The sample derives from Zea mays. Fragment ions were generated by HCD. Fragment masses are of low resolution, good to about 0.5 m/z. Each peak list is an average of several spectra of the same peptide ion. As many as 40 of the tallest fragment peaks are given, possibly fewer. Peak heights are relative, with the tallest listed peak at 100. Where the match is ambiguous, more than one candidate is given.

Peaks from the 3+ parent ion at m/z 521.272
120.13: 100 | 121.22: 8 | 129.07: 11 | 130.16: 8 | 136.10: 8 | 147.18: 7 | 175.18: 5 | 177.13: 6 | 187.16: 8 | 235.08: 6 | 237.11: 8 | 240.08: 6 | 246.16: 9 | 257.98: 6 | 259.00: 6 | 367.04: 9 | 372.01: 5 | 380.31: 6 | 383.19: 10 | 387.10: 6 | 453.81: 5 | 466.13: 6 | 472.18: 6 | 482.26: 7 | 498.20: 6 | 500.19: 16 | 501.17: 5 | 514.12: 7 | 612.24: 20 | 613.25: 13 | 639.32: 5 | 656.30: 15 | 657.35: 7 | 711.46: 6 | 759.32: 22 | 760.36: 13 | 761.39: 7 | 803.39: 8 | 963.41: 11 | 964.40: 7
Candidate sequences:
1) KEELVGFFNDHVK (high, 99%)
PTMs: none
Calculated monoisotopic mass: 1560.7936 Da
Marked peaks:
- 120.13: Imm-F
- 129.07: y1-H2O
- 147.18: y1
- 240.08: b2-H2O
- 246.16: y2
- 257.98: b2
- 380.31: y6++
- 383.19: y3
- 387.10: b3
- 453.81: y7++
- 498.20: y4
- 500.19: b4
- 501.17: b4 iso1
- 612.24: y5
- 639.32: b6-NH3
- 656.30: b6
- 657.35: b6 iso1
- 759.32: y6
- 760.36: y6 iso1
- 803.39: b7
- 963.41: y8
- 964.40: y8 iso1